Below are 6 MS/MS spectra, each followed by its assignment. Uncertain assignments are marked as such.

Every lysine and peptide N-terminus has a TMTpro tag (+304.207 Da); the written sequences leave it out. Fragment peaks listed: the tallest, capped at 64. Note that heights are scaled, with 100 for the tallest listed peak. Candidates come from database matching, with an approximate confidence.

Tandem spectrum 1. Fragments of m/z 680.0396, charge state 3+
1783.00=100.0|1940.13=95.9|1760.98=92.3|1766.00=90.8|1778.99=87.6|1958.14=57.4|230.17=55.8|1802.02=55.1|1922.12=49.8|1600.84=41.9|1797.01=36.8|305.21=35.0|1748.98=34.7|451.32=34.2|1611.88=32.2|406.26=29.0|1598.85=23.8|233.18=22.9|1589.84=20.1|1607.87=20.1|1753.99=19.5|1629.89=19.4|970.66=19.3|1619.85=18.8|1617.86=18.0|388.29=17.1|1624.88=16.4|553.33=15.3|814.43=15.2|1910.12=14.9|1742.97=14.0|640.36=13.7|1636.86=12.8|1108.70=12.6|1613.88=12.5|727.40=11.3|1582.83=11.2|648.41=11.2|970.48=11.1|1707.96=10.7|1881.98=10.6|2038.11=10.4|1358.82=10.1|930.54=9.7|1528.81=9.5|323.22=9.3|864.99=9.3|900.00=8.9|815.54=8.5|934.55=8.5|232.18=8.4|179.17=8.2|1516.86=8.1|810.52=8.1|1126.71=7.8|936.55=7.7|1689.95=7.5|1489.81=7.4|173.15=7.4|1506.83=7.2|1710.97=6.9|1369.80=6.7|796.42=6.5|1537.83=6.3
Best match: TFSSSSS[Phospho]SKK (confidence 70%); or TFSSSS[Phospho]SSKK (confidence 15%)
Positional isomers that this scan does not fully resolve.
Organism: Homo sapiens
Annotation (first sequence):
1783.00=100.0 none|1940.13=95.9 none|1760.98=92.3 none|1766.00=90.8 none|1778.99=87.6 none|1958.14=57.4 none|230.17=55.8 none|1802.02=55.1 none|1922.12=49.8 none|1600.84=41.9 none|1797.01=36.8 none|305.21=35.0 cleaved tag|1748.98=34.7 none|451.32=34.2 y1|1611.88=32.2 none|406.26=29.0 b1|1598.85=23.8 none|233.18=22.9 none|1589.84=20.1 none|1607.87=20.1 none|1753.99=19.5 none|1629.89=19.4 none|970.66=19.3 y3|1619.85=18.8 none|1617.86=18.0 none|388.29=17.1 none|1624.88=16.4 none|553.33=15.3 b2|814.43=15.2 b5|1910.12=14.9 none|1742.97=14.0 none|640.36=13.7 b3|1636.86=12.8 none|1108.70=12.6 none|1613.88=12.5 none|727.40=11.3 b4|1582.83=11.2 none|648.41=11.2 none|970.48=11.1 b7-H3PO4|1707.96=10.7 none|1881.98=10.6 none|2038.11=10.4 precursor|1358.82=10.1 none|930.54=9.7 none|1528.81=9.5 none|323.22=9.3 none|864.99=9.3 none|900.00=8.9 none|815.54=8.5 none|934.55=8.5 none|232.18=8.4 none|179.17=8.2 none|1516.86=8.1 none|810.52=8.1 none|1126.71=7.8 y5-H3PO4|936.55=7.7 none|1689.95=7.5 none|1489.81=7.4 b9-H3PO4|173.15=7.4 none|1506.83=7.2 none|1710.97=6.9 none|1369.80=6.7 none|796.42=6.5 b5-H2O|1537.83=6.3 none

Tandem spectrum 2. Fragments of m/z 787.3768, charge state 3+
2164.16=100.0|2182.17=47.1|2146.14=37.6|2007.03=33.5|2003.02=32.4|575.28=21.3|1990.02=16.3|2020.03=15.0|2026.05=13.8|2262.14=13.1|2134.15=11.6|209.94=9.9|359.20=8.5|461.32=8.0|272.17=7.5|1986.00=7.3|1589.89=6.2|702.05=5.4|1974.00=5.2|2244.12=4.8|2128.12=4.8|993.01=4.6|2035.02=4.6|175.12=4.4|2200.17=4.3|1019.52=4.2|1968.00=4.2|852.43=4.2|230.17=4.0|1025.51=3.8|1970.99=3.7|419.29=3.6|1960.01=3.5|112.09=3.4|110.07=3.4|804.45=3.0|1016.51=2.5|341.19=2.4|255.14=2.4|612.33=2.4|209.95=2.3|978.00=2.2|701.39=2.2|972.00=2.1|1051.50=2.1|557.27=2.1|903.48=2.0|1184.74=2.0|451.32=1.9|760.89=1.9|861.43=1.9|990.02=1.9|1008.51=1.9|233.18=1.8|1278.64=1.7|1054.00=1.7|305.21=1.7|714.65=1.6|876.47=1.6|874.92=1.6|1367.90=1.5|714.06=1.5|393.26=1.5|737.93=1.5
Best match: RPS[Phospho]SSAS[Phospho]TKDSESPR (confidence 15%); or RPSS[Phospho]SAS[Phospho]TKDSESPR (confidence 15%); or RPS[Phospho]SS[Phospho]ASTKDSESPR (confidence 15%); or RPSSS[Phospho]AS[Phospho]TKDSESPR (confidence 15%)
Positional isomers that this scan does not fully resolve.
Annotation (first sequence):
2164.16=100.0 none|2182.17=47.1 none|2146.14=37.6 none|2007.03=33.5 none|2003.02=32.4 none|575.28=21.3 y5|1990.02=16.3 none|2020.03=15.0 none|2026.05=13.8 none|2262.14=13.1 none|2134.15=11.6 none|209.94=9.9 none|359.20=8.5 y3|461.32=8.0 b1|272.17=7.5 y2|1986.00=7.3 none|1589.89=6.2 none|702.05=5.4 none|1974.00=5.2 none|2244.12=4.8 none|2128.12=4.8 none|993.01=4.6 none|2035.02=4.6 none|175.12=4.4 y1|2200.17=4.3 none|1019.52=4.2 none|1968.00=4.2 none|852.43=4.2 none|230.17=4.0 none|1025.51=3.8 none|1970.99=3.7 none|419.29=3.6 none|1960.01=3.5 none|112.09=3.4 imm R-NH3|110.07=3.4 none|804.45=3.0 none|1016.51=2.5 none|341.19=2.4 y3-H2O|255.14=2.4 y2-NH3|612.33=2.4 y8++|209.95=2.3 none|978.00=2.2 none|701.39=2.2 none|972.00=2.1 none|1051.50=2.1 none|557.27=2.1 y5-H2O|903.48=2.0 none|1184.74=2.0 none|451.32=1.9 none|760.89=1.9 none|861.43=1.9 none|990.02=1.9 none|1008.51=1.9 none|233.18=1.8 none|1278.64=1.7 none|1054.00=1.7 none|305.21=1.7 cleaved tag|714.65=1.6 none|876.47=1.6 none|874.92=1.6 none|1367.90=1.5 none|714.06=1.5 none|393.26=1.5 none|737.93=1.5 none

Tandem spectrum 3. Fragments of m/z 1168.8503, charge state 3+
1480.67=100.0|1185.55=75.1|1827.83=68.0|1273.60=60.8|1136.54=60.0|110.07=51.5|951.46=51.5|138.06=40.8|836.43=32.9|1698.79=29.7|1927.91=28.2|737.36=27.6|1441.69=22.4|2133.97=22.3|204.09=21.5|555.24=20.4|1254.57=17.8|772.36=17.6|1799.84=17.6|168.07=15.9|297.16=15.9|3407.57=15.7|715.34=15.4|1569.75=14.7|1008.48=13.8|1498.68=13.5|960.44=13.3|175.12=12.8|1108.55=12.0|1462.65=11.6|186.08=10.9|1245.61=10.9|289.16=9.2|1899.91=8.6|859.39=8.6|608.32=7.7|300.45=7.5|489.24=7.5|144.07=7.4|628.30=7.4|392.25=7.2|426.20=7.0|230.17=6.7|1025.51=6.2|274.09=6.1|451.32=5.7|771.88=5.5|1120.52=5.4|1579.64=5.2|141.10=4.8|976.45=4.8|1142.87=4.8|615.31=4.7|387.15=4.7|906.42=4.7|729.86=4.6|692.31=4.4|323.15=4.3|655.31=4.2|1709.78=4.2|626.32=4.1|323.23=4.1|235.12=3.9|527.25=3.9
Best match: SSEEVDGQHPAQEEVPES[Phospho]PQTSGPEAENR (confidence 99%)
Precursor mass error: +0.1 ppm
Bond coverage: 20 of 28
Organism: Homo sapiens
Annotation:
1480.67=100.0 y14-H3PO4|1185.55=75.1 y11|1827.83=68.0 b14|1273.60=60.8 b9|1136.54=60.0 b8|110.07=51.5 imm H|951.46=51.5 b6|138.06=40.8 none|836.43=32.9 b5|1698.79=29.7 b13|1927.91=28.2 none|737.36=27.6 b4|1441.69=22.4 b11|2133.97=22.3 y20-H3PO4|204.09=21.5 none|555.24=20.4 internal-PAQEE|1254.57=17.8 y12-H3PO4|772.36=17.6 y7|1799.84=17.6 a14|168.07=15.9 none|297.16=15.9 internal-PAQ|3407.57=15.7 none|715.34=15.4 y6|1569.75=14.7 b12|1008.48=13.8 b7|1498.68=13.5 none|960.44=13.3 y9|175.12=12.8 y1|1108.55=12.0 a8|1462.65=11.6 none|186.08=10.9 none|1245.61=10.9 a9|289.16=9.2 y2|1899.91=8.6 none|859.39=8.6 y8|608.32=7.7 b3|300.45=7.5 none|489.24=7.5 y4|144.07=7.4 none|628.30=7.4 b9-H2O++|392.25=7.2 b1|426.20=7.0 internal-PAQE|230.17=6.7 none|1025.51=6.2 none|274.09=6.1 none|451.32=5.7 none|771.88=5.5 none|1120.52=5.4 none|1579.64=5.2 none|141.10=4.8 none|976.45=4.8 none|1142.87=4.8 none|615.31=4.7 none|387.15=4.7 internal-QEE|906.42=4.7 none|729.86=4.6 none|692.31=4.4 y13-H3PO4++|323.15=4.3 internal-GQH|655.31=4.2 none|1709.78=4.2 none|626.32=4.1 none|323.23=4.1 none|235.12=3.9 internal-HP|527.25=3.9 none

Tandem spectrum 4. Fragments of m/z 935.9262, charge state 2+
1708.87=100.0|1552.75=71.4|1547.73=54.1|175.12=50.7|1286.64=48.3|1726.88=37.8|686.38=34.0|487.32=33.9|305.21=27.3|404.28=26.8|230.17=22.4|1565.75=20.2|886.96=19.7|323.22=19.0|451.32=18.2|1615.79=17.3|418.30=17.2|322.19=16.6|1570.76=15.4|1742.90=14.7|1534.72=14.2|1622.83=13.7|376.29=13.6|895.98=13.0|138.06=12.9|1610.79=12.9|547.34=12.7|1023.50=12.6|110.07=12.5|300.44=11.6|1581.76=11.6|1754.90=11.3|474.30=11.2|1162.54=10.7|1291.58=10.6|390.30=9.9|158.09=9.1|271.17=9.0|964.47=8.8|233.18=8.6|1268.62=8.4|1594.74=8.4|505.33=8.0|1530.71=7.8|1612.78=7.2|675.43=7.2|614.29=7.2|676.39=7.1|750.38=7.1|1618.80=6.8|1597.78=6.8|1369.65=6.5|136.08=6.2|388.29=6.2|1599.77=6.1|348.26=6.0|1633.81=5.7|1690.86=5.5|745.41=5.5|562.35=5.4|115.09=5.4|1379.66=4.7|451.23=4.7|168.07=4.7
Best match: LEES[Phospho]YDM[Oxidation]ESVLR (confidence 99%)
Precursor mass error: -0.7 ppm
Bond coverage: 6 of 11
Organism: Homo sapiens
Annotation:
1708.87=100.0 none|1552.75=71.4 none|1547.73=54.1 none|175.12=50.7 y1|1286.64=48.3 none|1726.88=37.8 none|686.38=34.0 y6-CH4SO|487.32=33.9 none|305.21=27.3 cleaved tag|404.28=26.8 none|230.17=22.4 none|1565.75=20.2 none|886.96=19.7 none|323.22=19.0 none|451.32=18.2 none|1615.79=17.3 none|418.30=17.2 b1|322.19=16.6 none|1570.76=15.4 none|1742.90=14.7 none|1534.72=14.2 none|1622.83=13.7 none|376.29=13.6 none|895.98=13.0 none|138.06=12.9 none|1610.79=12.9 none|547.34=12.7 b2|1023.50=12.6 b6-H3PO4|110.07=12.5 none|300.44=11.6 none|1581.76=11.6 none|1754.90=11.3 none|474.30=11.2 y4|1162.54=10.7 none|1291.58=10.6 none|390.30=9.9 a1|158.09=9.1 y1-NH3|271.17=9.0 y2-NH3|964.47=8.8 y8-CH4SO|233.18=8.6 none|1268.62=8.4 none|1594.74=8.4 none|505.33=8.0 none|1530.71=7.8 none|1612.78=7.2 none|675.43=7.2 none|614.29=7.2 none|676.39=7.1 b3|750.38=7.1 y6|1618.80=6.8 none|1597.78=6.8 none|1369.65=6.5 none|136.08=6.2 imm Y|388.29=6.2 none|1599.77=6.1 none|348.26=6.0 none|1633.81=5.7 none|1690.86=5.5 none|745.41=5.5 b4-H3PO4|562.35=5.4 none|115.09=5.4 none|1379.66=4.7 none|451.23=4.7 none|168.07=4.7 none

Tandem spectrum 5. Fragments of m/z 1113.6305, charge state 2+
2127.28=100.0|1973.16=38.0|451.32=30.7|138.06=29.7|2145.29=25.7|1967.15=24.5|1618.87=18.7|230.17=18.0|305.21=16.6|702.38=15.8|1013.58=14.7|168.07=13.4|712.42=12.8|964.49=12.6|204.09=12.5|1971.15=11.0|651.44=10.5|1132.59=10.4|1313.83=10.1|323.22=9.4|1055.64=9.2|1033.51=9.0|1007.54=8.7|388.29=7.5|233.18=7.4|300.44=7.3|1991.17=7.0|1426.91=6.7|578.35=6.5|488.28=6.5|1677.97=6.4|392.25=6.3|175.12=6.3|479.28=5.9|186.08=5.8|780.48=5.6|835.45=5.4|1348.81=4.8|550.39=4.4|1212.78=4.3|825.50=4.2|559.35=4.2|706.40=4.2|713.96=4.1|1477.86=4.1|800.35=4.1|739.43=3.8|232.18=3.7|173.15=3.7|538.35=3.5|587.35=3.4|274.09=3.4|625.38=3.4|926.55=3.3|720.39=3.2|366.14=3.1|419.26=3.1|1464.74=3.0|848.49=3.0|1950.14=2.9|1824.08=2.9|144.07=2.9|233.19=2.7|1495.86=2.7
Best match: GGS[Phospho]VDITKETVK (confidence 99%)
Precursor mass error: -1.1 ppm
Bond coverage: 8 of 11
Organism: Homo sapiens
Annotation:
2127.28=100.0 none|1973.16=38.0 none|451.32=30.7 y1|138.06=29.7 none|2145.29=25.7 none|1967.15=24.5 none|1618.87=18.7 none|230.17=18.0 none|305.21=16.6 cleaved tag|702.38=15.8 b5-H3PO4|1013.58=14.7 none|168.07=13.4 none|712.42=12.8 none|964.49=12.6 none|204.09=12.5 none|1971.15=11.0 none|651.44=10.5 y3|1132.59=10.4 none|1313.83=10.1 y6|323.22=9.4 none|1055.64=9.2 none|1033.51=9.0 none|1007.54=8.7 none|388.29=7.5 none|233.18=7.4 none|300.44=7.3 none|1991.17=7.0 none|1426.91=6.7 y7|578.35=6.5 none|488.28=6.5 b3-H3PO4|1677.97=6.4 b11-H3PO4|392.25=6.3 none|175.12=6.3 none|479.28=5.9 none|186.08=5.8 none|780.48=5.6 y4|835.45=5.4 none|1348.81=4.8 b8-H3PO4|550.39=4.4 y2|1212.78=4.3 y5|825.50=4.2 none|559.35=4.2 none|706.40=4.2 none|713.96=4.1 y7++|1477.86=4.1 b9-H3PO4|800.35=4.1 b5|739.43=3.8 b9-H3PO4++|232.18=3.7 none|173.15=3.7 none|538.35=3.5 none|587.35=3.4 b4-H3PO4|274.09=3.4 none|625.38=3.4 none|926.55=3.3 none|720.39=3.2 none|366.14=3.1 none|419.26=3.1 b2|1464.74=3.0 none|848.49=3.0 none|1950.14=2.9 none|1824.08=2.9 none|144.07=2.9 none|233.19=2.7 none|1495.86=2.7 none

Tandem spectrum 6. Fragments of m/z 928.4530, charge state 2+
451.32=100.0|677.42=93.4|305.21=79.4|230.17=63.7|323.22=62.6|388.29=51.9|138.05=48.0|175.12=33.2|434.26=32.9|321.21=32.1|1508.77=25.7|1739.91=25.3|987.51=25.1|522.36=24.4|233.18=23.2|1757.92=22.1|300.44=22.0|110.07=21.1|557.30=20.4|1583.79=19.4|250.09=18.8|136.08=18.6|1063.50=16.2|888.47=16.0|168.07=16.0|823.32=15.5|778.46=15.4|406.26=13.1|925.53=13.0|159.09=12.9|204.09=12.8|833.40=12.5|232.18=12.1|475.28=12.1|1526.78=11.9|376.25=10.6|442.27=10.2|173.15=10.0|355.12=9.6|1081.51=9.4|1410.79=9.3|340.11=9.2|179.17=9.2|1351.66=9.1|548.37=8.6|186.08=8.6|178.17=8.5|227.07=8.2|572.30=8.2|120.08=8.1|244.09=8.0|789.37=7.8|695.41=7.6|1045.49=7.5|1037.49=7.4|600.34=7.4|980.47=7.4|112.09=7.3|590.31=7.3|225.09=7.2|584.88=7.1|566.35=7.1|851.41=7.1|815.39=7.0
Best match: TS[Phospho]DQDFTPEK (confidence 98%)
Precursor mass error: +0.9 ppm
Bond coverage: 5 of 9
Organism: Homo sapiens
Annotation:
451.32=100.0 y1|677.42=93.4 y3|305.21=79.4 cleaved tag|230.17=63.7 none|323.22=62.6 none|388.29=51.9 none|138.05=48.0 none|175.12=33.2 none|434.26=32.9 none|321.21=32.1 none|1508.77=25.7 none|1739.91=25.3 none|987.51=25.1 none|522.36=24.4 none|233.18=23.2 none|1757.92=22.1 none|300.44=22.0 none|110.07=21.1 none|557.30=20.4 none|1583.79=19.4 none|250.09=18.8 none|136.08=18.6 none|1063.50=16.2 none|888.47=16.0 none|168.07=16.0 none|823.32=15.5 none|778.46=15.4 y4|406.26=13.1 b1|925.53=13.0 y5|159.09=12.9 none|204.09=12.8 none|833.40=12.5 b5-H3PO4|232.18=12.1 none|475.28=12.1 b2-H3PO4|1526.78=11.9 none|376.25=10.6 none|442.27=10.2 none|173.15=10.0 none|355.12=9.6 none|1081.51=9.4 b7-H3PO4|1410.79=9.3 none|340.11=9.2 none|179.17=9.2 none|1351.66=9.1 none|548.37=8.6 none|186.08=8.6 none|178.17=8.5 none|227.07=8.2 none|572.30=8.2 none|120.08=8.1 imm F|244.09=8.0 none|789.37=7.8 none|695.41=7.6 none|1045.49=7.5 none|1037.49=7.4 none|600.34=7.4 none|980.47=7.4 b6-H3PO4|112.09=7.3 none|590.31=7.3 b3-H3PO4|225.09=7.2 none|584.88=7.1 none|566.35=7.1 none|851.41=7.1 none|815.39=7.0 none

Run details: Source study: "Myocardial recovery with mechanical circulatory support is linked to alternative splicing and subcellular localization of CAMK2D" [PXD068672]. The biological material was derived from Homo sapiens. The study looks for molecular signatures of myocardial recovery after left ventricular assist device (LVAD) support in heart failure. Paired pre- and post-LVAD left ventricular samples from responders and non-responders, plus non-failing control hearts, were profiled by TMTpro quantitative proteomics and phosphoproteomics. For digestion, trypsin was used. The mass spectrometer was Q Exactive HF-X. The peak lists were processed by MaxQuant, which moves fragments of known charge to their 1+ m/z.